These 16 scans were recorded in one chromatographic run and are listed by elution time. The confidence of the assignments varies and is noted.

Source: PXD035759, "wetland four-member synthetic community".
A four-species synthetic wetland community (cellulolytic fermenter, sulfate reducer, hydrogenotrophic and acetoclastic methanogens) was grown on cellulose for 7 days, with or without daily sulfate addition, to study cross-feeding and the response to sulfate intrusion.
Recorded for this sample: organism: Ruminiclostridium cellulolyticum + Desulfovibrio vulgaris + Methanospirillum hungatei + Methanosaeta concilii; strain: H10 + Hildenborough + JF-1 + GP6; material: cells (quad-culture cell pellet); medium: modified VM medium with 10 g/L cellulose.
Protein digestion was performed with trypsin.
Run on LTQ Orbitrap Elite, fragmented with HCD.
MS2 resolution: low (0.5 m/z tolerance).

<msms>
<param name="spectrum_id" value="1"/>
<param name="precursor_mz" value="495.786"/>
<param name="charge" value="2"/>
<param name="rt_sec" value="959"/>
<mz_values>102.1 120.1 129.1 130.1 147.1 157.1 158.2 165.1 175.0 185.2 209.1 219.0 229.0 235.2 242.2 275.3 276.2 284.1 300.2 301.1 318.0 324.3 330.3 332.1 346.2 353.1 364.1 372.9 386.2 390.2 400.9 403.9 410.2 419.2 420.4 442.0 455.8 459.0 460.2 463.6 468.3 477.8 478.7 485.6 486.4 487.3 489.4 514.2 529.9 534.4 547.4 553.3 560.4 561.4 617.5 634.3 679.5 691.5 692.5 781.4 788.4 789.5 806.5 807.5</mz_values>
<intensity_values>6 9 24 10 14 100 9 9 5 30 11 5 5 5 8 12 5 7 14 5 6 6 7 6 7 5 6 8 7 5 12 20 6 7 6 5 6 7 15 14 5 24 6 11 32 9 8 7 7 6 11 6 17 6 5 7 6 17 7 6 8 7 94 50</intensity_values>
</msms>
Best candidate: AIDMATLKK [99%]
Calculated monoisotopic mass: 989.5580 Da; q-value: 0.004; Precursor neutral mass: 989.557 Da; Residues whose order the peaks leave open: A1-I2, T6-L7
Marked peaks:
129.1 → y1-H2O
147.1 → y1
157.1 → a2
185.2 → b2
275.3 → y2
300.2 → b3
403.9 → y7(2+)
486.4 → precursor-H2O(2+)
489.4 → y4
560.4 → y5
561.4 → y5 M+1
691.5 → y6
692.5 → y6 M+1
806.5 → y7
807.5 → y7 M+1

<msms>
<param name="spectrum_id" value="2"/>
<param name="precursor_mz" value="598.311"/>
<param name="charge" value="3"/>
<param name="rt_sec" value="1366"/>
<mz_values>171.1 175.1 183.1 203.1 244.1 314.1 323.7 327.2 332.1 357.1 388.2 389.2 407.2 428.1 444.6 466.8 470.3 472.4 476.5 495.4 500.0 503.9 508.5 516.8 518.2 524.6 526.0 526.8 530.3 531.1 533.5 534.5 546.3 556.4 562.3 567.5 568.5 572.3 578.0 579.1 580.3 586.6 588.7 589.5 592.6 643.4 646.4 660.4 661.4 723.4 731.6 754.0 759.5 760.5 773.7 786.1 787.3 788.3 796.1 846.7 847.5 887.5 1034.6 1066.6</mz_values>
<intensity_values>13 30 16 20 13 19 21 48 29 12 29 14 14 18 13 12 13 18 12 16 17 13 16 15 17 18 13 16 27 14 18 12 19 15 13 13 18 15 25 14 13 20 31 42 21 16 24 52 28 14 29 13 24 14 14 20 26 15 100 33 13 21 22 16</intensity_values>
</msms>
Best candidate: TTQ(deam)LRAQSFVNGTPSGK [85%] or TTQLRAQ(deam)SFVNGTPSGK [15%]
Calculated monoisotopic mass: 1791.9115 Da; Precursor neutral mass: 1791.911 Da; Residues whose order the peaks leave open: L4-S8, G12-T13, P14-K17
Marked peaks for the leading candidate:
175.1 → a2
203.1 → b2
314.1 → b3-H2O
332.1 → b3
388.2 → y4
546.3 → y6
567.5 → b10(2+)
592.6 → precursor-H2O(3+)
643.4 → y7-NH3
660.4 → y7
661.4 → y7 M+1
731.6 → y14(2+)
759.5 → y8
760.5 → y8 M+1
796.1 → y15(2+)
846.7 → y16(2+)
887.5 → b8
1034.6 → b9

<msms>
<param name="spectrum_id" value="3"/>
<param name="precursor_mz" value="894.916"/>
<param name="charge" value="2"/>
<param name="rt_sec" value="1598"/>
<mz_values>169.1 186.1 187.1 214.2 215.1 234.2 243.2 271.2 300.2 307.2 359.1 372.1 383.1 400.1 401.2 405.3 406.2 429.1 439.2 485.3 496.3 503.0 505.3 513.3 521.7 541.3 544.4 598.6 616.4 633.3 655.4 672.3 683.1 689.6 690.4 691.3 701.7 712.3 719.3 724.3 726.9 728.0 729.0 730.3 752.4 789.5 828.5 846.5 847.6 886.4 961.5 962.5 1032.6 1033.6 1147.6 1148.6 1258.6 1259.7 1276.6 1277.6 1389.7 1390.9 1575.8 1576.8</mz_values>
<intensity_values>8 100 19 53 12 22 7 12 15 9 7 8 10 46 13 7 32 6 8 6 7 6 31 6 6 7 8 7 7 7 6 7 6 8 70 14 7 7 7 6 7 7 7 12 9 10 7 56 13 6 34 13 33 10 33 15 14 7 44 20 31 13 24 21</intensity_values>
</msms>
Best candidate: NVGEIEDADGVGQVGN(deam)SK [95%]
Calculated monoisotopic mass: 1787.8174 Da; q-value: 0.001; Precursor neutral mass: 1787.817 Da; Residues whose order the peaks leave open: N1-V2, G15-N16, S17-K18
Marked peaks:
186.1 → a2
214.2 → b2
234.2 → y2
243.2 → a3
271.2 → b3
372.1 → a4
383.1 → b4-NH3
400.1 → b4
401.2 → b4 M+1
406.2 → y4
485.3 → a5
496.3 → b5-NH3
505.3 → y5
513.3 → b5
616.4 → y6-NH3
633.3 → y6
690.4 → y7
691.3 → y7 M+1
789.5 → y8
846.5 → y9
847.6 → y9 M+1
961.5 → y10
962.5 → y10 M+1
1032.6 → y11
1033.6 → y11 M+1
1147.6 → y12
1148.6 → y12 M+1
1258.6 → y13-H2O
1276.6 → y13
1277.6 → y13 M+1
1389.7 → y14
1390.9 → y14 M+1
1575.8 → y16
1576.8 → y16 M+1

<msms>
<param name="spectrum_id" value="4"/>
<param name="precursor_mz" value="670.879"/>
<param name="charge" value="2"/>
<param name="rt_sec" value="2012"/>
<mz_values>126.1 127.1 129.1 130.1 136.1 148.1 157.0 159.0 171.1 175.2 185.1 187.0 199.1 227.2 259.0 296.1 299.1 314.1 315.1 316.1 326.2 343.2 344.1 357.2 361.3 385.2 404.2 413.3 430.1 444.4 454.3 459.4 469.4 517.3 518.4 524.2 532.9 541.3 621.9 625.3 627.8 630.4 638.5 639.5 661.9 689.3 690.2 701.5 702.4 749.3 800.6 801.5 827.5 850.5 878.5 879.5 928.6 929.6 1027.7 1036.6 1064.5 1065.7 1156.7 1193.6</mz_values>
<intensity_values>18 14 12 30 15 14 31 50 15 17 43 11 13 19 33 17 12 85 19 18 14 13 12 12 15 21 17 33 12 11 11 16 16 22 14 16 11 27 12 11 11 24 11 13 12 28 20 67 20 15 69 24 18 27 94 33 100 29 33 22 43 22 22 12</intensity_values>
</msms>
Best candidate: SPEVQVAILTQR [99%]
Calculated monoisotopic mass: 1339.7460 Da; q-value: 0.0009; Precursor neutral mass: 1339.743 Da; Residues whose order the peaks leave open: S1-P2, T10-Q11
Marked peaks:
157.0 → a2
175.2 → y1
185.1 → b2
296.1 → b3-H2O
314.1 → b3
385.2 → a4
404.2 → y3
413.3 → b4
517.3 → y4
524.2 → b5-NH3
541.3 → b5
630.4 → y5
661.9 → precursor-H2O(2+)
701.5 → y6
702.4 → y6 M+1
800.6 → y7
801.5 → y7 M+1
928.6 → y8
929.6 → y8 M+1
1027.7 → y9
1156.7 → y10

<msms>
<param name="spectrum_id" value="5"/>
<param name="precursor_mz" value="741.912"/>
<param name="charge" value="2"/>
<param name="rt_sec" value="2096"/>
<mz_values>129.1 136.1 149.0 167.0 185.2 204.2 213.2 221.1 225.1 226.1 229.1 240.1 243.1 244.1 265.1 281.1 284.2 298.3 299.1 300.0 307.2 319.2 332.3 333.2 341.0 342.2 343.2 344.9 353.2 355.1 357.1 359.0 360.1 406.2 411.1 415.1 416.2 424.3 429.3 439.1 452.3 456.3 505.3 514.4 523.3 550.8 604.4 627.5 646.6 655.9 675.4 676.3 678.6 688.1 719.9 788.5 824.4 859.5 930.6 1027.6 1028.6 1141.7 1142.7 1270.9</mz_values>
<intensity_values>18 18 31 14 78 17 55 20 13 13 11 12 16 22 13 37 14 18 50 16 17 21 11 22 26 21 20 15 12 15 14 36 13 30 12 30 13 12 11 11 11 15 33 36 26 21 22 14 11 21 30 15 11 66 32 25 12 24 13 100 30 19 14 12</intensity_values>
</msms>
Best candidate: VLENPAALAVVSN(deam)GK [98%]
Calculated monoisotopic mass: 1481.8090 Da; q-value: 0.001; Precursor neutral mass: 1481.809 Da; Residues whose order the peaks leave open: V1-L2, G14-K15
Marked peaks:
129.1 → y1-H2O
185.2 → a2
204.2 → y2
213.2 → b2
319.2 → y3
406.2 → y4
456.3 → b4
505.3 → y5
514.4 → y11(2+)
604.4 → y6
675.4 → y7
676.3 → y7 M+1
788.5 → y8
859.5 → y9
930.6 → y10
1027.6 → y11
1028.6 → y11 M+1
1141.7 → y12
1142.7 → y12 M+1

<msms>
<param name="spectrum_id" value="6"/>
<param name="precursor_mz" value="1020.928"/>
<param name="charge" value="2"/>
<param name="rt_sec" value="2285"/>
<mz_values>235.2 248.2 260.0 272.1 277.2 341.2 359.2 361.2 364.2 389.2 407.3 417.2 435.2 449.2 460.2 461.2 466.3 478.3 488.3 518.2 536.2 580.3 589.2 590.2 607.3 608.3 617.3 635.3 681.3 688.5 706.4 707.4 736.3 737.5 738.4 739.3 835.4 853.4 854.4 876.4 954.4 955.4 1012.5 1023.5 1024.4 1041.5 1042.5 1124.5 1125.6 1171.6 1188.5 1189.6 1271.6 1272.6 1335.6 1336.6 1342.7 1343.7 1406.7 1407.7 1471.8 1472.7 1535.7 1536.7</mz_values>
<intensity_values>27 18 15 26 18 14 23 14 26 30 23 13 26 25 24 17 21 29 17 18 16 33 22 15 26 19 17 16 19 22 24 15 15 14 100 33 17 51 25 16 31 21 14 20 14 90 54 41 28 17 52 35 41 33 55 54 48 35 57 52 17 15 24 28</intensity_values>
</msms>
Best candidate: VGDSFEAFM(ox)STDGTNW(diox)TK [90%]
Calculated monoisotopic mass: 2039.8419 Da; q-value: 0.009; Precursor neutral mass: 2039.841 Da; Residues whose order the peaks leave open: V1-D3, T11-D12, T17-K18
Marked peaks:
248.2 → y2
272.1 → b3
341.2 → b4-H2O
359.2 → b4
449.2 → y3-NH3
466.3 → y3
478.3 → a5
488.3 → b5-H2O
580.3 → y4
607.3 → a6
617.3 → b6-H2O
635.3 → b6
681.3 → y5
706.4 → b7
738.4 → y6
739.3 → y6 M+1
835.4 → b8-H2O or y7-H2O
853.4 → y7 or b8
876.4 → y15-H2O(2+)
954.4 → y8
955.4 → y8 M+1
1023.5 → y9-H2O
1041.5 → y9
1042.5 → y9 M+1
1188.5 → y10
1189.6 → y10 M+1
1335.6 → y11
1336.6 → y11 M+1
1406.7 → y12
1407.7 → y12 M+1
1535.7 → y13
1536.7 → y13 M+1

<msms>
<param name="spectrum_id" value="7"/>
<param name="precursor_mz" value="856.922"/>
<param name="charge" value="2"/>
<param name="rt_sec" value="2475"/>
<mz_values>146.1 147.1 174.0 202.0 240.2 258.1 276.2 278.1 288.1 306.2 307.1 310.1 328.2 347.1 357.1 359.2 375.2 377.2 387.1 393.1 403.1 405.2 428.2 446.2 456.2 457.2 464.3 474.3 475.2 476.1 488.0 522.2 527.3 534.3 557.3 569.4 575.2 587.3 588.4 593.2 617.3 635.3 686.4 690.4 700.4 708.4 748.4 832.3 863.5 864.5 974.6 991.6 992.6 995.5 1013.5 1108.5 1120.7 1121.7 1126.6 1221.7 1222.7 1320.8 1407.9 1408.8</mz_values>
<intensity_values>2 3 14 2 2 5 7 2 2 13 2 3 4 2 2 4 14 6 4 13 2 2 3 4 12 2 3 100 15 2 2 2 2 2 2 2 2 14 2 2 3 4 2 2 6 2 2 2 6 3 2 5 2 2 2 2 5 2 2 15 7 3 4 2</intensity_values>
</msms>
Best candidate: SW(diox)SVTEQYLIPTEK [90%]
Calculated monoisotopic mass: 1711.8305 Da; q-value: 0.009; Precursor neutral mass: 1711.829 Da; Residues whose order the peaks leave open: S1-W2
Marked peaks:
147.1 → y1
276.2 → y2
278.1 → a2
288.1 → b2-H2O
306.2 → b2
359.2 → y3-H2O
375.2 → b3-H2O
377.2 → y3
393.1 → b3
456.2 → y4-H2O
464.3 → a4
474.3 → y4
475.2 → y4 M+1
575.2 → b5-H2O
587.3 → y5
588.4 → y5 M+1
593.2 → b5
700.4 → y6
832.3 → b7-H2O
863.5 → y7
864.5 → y7 M+1
974.6 → y8-NH3
991.6 → y8
992.6 → y8 M+1
995.5 → b8-H2O
1013.5 → b8
1108.5 → b9-H2O
1120.7 → y9
1121.7 → y9 M+1
1126.6 → b9
1221.7 → y10
1320.8 → y11
1407.9 → y12
1408.8 → y12 M+1

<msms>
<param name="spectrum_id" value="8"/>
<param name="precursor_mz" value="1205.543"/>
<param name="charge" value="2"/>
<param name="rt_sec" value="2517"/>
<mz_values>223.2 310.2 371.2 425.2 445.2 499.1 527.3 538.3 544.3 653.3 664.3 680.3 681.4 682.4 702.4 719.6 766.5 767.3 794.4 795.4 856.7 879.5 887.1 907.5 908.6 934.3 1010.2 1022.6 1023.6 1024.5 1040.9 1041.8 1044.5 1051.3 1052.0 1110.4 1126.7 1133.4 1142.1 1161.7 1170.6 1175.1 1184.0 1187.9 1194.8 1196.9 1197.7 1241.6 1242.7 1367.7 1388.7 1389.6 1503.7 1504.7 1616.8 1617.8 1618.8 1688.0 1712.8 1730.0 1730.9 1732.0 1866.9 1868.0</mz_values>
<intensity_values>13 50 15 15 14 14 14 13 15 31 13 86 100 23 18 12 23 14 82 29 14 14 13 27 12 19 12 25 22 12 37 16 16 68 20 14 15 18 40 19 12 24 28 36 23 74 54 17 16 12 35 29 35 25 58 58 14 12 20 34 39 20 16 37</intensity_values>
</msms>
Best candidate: no confident match
Precursor neutral mass: 2409.071 Da

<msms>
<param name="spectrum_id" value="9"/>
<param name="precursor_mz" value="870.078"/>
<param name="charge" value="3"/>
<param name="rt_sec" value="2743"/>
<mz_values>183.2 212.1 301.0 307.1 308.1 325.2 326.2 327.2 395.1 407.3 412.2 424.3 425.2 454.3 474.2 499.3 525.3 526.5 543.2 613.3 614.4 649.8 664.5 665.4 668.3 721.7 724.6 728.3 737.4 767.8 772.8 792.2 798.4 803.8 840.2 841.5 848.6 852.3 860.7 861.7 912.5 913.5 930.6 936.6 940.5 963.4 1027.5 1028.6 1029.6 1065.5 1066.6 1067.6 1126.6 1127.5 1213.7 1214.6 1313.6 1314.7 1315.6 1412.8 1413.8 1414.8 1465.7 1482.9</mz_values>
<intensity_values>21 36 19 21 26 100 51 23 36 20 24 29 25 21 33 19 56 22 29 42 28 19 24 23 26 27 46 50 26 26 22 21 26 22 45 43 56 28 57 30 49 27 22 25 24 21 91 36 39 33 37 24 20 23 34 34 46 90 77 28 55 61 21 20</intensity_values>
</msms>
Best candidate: LSGTALSNADVNGD(-h2o)GQVDALDFATM(ox)K [35%]
Precursor neutral mass: 2607.212 Da
Marked peaks:
183.2 → b2-H2O
307.1 → y5(2+)
395.1 → y3
412.2 → b5-H2O
525.3 → b6-H2O
526.5 → b6-H2O M+1
543.2 → b6
613.3 → y5
728.3 → y6
798.4 → b9-NH3
840.2 → y16(2+)
841.5 → y7
912.5 → y8
913.5 → y8 M+1
930.6 → b10
1027.5 → y9
1028.6 → y9 M+1
1029.6 → b11
1126.6 → y10
1465.7 → y14
1482.9 → b16

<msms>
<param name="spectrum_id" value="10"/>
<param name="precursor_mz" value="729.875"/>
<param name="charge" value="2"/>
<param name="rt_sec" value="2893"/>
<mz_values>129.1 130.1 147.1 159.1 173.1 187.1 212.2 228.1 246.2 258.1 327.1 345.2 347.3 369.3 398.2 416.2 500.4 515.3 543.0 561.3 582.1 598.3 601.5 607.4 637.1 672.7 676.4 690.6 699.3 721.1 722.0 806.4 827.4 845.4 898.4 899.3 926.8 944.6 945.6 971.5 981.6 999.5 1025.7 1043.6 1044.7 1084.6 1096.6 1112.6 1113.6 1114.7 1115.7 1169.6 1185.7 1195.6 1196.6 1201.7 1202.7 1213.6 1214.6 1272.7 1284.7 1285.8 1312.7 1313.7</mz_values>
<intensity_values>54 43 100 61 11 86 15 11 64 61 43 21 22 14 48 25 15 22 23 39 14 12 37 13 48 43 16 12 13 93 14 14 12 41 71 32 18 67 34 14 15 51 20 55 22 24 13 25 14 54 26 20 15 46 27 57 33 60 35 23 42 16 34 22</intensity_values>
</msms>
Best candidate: DAASAVVFDTLTVK and a sodium ion in place of a proton (+21.982 Da), position not fixed by the fragments [90%]
Precursor neutral mass: 1457.735 Da
Marked peaks:
129.1 → y1-H2O
147.1 → y1
159.1 → a2
187.1 → b2
246.2 → y2
258.1 → b3
327.1 → b4-H2O
345.2 → b4
347.3 → y3
398.2 → b5-H2O
416.2 → b5
515.3 → b6
561.3 → y5
601.5 → y11(2+)
637.1 → y12(2+)
672.7 → y13(2+)
721.1 → precursor-H2O(2+)
827.4 → y7-H2O
845.4 → y7
898.4 → b9
899.3 → b9 M+1
944.6 → y8
945.6 → y8 M+1
971.5 → a10
999.5 → b10
1025.7 → y9-H2O
1043.6 → y9
1044.7 → y9 M+1
1084.6 → a11
1096.6 → y10-H2O
1112.6 → b11
1113.6 → b11 M+1
1114.7 → y10
1115.7 → y10 M+1
1195.6 → b12-H2O
1196.6 → b12-H2O M+1
1201.7 → y11
1202.7 → y11 M+1
1213.6 → b12
1214.6 → b12 M+1
1272.7 → y12
1312.7 → b13
1313.7 → b13 M+1

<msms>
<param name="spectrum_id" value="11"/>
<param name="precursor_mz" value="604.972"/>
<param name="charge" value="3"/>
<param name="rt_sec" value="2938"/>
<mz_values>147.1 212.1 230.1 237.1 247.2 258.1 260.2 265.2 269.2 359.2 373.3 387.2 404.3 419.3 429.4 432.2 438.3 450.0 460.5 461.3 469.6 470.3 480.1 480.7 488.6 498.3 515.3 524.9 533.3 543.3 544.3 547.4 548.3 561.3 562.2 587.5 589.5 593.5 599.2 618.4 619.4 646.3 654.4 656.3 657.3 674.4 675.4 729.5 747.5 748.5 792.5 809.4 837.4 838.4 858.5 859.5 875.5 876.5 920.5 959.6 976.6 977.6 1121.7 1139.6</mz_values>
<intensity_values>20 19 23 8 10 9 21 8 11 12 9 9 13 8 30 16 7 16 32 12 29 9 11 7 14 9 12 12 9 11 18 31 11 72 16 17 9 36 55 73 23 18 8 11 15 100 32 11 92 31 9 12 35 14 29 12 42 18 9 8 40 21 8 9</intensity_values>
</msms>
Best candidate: PNGYEIYTQEASSILK [99%]
Calculated monoisotopic mass: 1811.8941 Da; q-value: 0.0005; Precursor neutral mass: 1811.894 Da; Residues whose order the peaks leave open: P1-N2
Marked peaks:
147.1 → y1
212.1 → b2
260.2 → y2
265.2 → y5-H2O(2+)
269.2 → b3
373.3 → y3
404.3 → a4
432.2 → b4
438.3 → y8(2+)
460.5 → y4
524.9 → b9-H2O(2+)
533.3 → a5
543.3 → b5-H2O
544.3 → b5-NH3
547.4 → y5
548.3 → y5 M+1
561.3 → b5
562.2 → b5 M+1
589.5 → b10-H2O(2+)
599.2 → precursor-H2O(3+)
618.4 → y6
619.4 → y6 M+1
646.3 → a6
656.3 → b6-H2O
657.3 → b6-NH3
674.4 → b6
675.4 → b6 M+1
729.5 → y7-H2O
747.5 → y7
748.5 → y7 M+1
792.5 → y14-H2O(2+)
809.4 → a7
837.4 → b7
838.4 → b7 M+1
858.5 → y15(2+) or y8-NH3
875.5 → y8
876.5 → y8 M+1
959.6 → y9-NH3
976.6 → y9
977.6 → y9 M+1
1121.7 → y10-H2O
1139.6 → y10

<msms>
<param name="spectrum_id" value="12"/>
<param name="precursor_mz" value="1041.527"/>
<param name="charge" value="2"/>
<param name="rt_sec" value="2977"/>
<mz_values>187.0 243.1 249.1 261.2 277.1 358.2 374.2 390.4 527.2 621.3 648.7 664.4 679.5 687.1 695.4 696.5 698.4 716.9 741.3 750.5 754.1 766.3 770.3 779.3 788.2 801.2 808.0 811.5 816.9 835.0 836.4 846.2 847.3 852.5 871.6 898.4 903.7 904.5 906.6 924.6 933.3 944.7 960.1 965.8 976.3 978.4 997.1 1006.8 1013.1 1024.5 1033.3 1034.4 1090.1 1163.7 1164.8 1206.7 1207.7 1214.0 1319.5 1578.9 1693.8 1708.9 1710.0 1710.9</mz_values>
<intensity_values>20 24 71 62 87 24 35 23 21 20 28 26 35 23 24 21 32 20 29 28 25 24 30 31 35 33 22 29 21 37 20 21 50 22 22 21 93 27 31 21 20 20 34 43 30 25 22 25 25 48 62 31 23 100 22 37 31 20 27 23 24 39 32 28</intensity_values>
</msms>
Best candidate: YLLNGDAEGIILNNADINK with a sodium ion in place of a proton (+21.982 Da); the site is not settled [90%]
Precursor neutral mass: 2081.039 Da
Marked peaks:
243.1 → y2-H2O
249.1 → a2
261.2 → y2
277.1 → b2
374.2 → y3
390.4 → b3
698.4 → b6
741.3 → a7
770.3 → y7-H2O
788.2 → y7
847.3 → y16(2+)
898.4 → b8
903.7 → y17(2+)
960.1 → y18(2+)
1578.9 → y15
1708.9 → b16
1710.0 → b16 M+1

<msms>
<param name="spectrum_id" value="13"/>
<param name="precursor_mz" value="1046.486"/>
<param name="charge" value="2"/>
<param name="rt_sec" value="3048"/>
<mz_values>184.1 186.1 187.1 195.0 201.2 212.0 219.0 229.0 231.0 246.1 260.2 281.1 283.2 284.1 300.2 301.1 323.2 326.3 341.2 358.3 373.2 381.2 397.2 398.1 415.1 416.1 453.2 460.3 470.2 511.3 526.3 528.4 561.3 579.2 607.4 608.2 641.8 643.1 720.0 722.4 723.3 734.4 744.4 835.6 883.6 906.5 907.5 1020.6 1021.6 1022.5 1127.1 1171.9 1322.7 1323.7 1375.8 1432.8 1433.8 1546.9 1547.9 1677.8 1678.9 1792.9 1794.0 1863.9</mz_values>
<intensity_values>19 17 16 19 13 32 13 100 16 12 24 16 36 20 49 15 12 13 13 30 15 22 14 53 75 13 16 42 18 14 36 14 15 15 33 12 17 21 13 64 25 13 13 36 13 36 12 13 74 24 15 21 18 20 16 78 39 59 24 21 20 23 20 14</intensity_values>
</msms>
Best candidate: NNADMNGD(-h2o)GSIDAIDFSLLK [60%] or NNADMNGDGS(-h2o)IDAIDFSLLK [30%]
Precursor neutral mass: 2090.957 Da
Marked peaks for the leading candidate:
201.2 → a2
212.0 → b2-NH3
229.0 → b2
260.2 → y2
283.2 → b3-NH3
300.2 → b3
373.2 → y3
397.2 → b4-H2O
398.1 → b4-NH3
415.1 → b4
416.1 → b4 M+1
460.3 → y4
607.4 → y5
608.2 → y5 M+1
643.1 → b6-NH3
722.4 → y6
723.3 → y6 M+1
835.6 → y7
906.5 → y8
907.5 → y8 M+1
1021.6 → y9
1022.5 → y9 M+1
1375.8 → y13
1432.8 → y14
1433.8 → y14 M+1
1546.9 → y15
1547.9 → y15 M+1
1677.8 → y16
1678.9 → y16 M+1
1792.9 → y17
1794.0 → y17 M+1
1863.9 → y18

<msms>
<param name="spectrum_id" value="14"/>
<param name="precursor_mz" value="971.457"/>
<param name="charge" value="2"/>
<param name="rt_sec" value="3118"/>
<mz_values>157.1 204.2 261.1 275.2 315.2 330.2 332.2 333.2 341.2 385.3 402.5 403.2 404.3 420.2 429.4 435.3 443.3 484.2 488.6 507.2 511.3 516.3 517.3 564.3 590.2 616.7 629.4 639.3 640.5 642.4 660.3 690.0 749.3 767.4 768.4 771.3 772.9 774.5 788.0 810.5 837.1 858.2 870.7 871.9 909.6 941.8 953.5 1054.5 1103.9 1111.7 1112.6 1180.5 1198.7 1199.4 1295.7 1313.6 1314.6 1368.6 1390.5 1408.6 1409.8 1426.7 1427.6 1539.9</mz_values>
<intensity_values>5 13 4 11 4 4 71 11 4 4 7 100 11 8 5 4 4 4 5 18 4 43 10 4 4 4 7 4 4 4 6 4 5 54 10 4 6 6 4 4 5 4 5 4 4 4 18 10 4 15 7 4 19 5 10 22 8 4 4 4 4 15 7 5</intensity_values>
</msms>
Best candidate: (fo)-VFGAILDSGTGEPYSSEGK [90%]
Calculated monoisotopic mass: 1940.9004 Da; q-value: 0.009; Precursor neutral mass: 1940.899 Da; Residues whose order the peaks leave open: V1-F2, S8-G9, G11-E12, P13-Y14, G18-K19
Marked peaks:
204.2 → y2
275.2 → b2
332.2 → b3
333.2 → y3
385.3 → b4-H2O
403.2 → b4
404.3 → b4 M+1
420.2 → y4
507.2 → y5
516.3 → b5
517.3 → b5 M+1
629.4 → b6
749.3 → y7-H2O
767.4 → y7
768.4 → y7 M+1
953.5 → y9
1054.5 → y10
1180.5 → y12-H2O
1198.7 → y12
1295.7 → y13-H2O
1313.6 → y13
1314.6 → y13 M+1
1408.6 → y14-H2O
1426.7 → y14
1427.6 → y14 M+1
1539.9 → y15

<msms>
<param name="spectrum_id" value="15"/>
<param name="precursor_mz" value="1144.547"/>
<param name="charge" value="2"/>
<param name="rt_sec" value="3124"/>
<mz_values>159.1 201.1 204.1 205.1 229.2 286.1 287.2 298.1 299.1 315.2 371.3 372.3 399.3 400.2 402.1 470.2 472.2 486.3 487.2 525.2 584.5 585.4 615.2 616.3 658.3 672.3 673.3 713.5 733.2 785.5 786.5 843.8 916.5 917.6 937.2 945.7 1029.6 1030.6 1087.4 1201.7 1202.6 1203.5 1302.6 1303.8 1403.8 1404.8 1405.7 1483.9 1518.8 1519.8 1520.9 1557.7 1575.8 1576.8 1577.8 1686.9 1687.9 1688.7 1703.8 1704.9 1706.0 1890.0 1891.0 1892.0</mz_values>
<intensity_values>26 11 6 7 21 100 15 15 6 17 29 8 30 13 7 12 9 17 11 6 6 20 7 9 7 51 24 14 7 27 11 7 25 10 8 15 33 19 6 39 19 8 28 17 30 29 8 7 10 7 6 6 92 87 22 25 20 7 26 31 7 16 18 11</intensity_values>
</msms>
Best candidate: DLGIWQGDTTGDLMLGEDLT(-h2o)R [45%] or DLGIWQGDTTGDLMLGED(-h2o)LTR [35%] or DLGIWQGDTTGDLMLGE(-h2o)DLTR [5%]
Precursor neutral mass: 2287.079 Da
Marked peaks for the leading candidate:
159.1 → immonium W
201.1 → a2
229.2 → b2
286.1 → b3
371.3 → y3
372.3 → y3 M+1
399.3 → b4
486.3 → y4
585.4 → b5
615.2 → y5
672.3 → y6
673.3 → y6 M+1
713.5 → b6
785.5 → y7
786.5 → y7 M+1
916.5 → y8
917.6 → y8 M+1
945.7 → y17(2+)
1029.6 → y9
1030.6 → y9 M+1
1201.7 → y11
1202.6 → y11 M+1
1302.6 → y12
1303.8 → y12 M+1
1403.8 → y13
1404.8 → y13 M+1
1518.8 → y14
1519.8 → y14 M+1
1557.7 → y15-H2O
1575.8 → y15
1576.8 → y15 M+1
1686.9 → y16-NH3
1687.9 → y16-NH3 M+1
1703.8 → y16
1704.9 → y16 M+1
1890.0 → y17
1891.0 → y17 M+1

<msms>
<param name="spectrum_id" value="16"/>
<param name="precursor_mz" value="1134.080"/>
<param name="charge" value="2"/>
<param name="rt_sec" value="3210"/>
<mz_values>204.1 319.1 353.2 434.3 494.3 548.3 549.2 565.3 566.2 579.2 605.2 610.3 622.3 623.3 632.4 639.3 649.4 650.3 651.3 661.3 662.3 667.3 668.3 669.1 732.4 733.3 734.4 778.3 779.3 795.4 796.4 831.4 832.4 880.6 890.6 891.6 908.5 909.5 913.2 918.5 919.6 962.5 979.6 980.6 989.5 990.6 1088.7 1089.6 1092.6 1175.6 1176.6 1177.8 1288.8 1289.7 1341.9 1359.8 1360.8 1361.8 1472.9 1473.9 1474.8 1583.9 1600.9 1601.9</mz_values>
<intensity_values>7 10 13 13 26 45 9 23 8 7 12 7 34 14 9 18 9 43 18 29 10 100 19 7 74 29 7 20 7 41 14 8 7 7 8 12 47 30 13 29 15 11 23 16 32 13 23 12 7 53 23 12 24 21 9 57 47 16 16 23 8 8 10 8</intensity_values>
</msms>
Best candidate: LANE(-h2o)AGEQIALSVASVALNDDGK [40%] or LANEAGE(-h2o)QIALSVASVALNDDGK [40%]
Precursor neutral mass: 2266.145 Da
Marked peaks for the leading candidate:
204.1 → y2
319.1 → y3
434.3 → y4
548.3 → y5
549.2 → y5 M+1
639.3 → a7
649.4 → b7-H2O
650.3 → b7-NH3
651.3 → b7-NH3 M+1
661.3 → y6
662.3 → y6 M+1
667.3 → b7
668.3 → b7 M+1
732.4 → y7
733.3 → y7 M+1
778.3 → b8-NH3
779.3 → b8-NH3 M+1
795.4 → b8
796.4 → b8 M+1
831.4 → y8
880.6 → a9
890.6 → b9-H2O
891.6 → b9-NH3
908.5 → b9
909.5 → b9 M+1
918.5 → y9
919.6 → y9 M+1
962.5 → b10-NH3
979.6 → b10
980.6 → b10 M+1
989.5 → y10
990.6 → y10 M+1
1088.7 → y11
1089.6 → y11 M+1
1092.6 → b11
1175.6 → y12
1176.6 → y12 M+1
1288.8 → y13
1289.7 → y13 M+1
1359.8 → y14
1360.8 → y14 M+1
1472.9 → y15
1583.9 → y16-NH3
1600.9 → y16
1601.9 → y16 M+1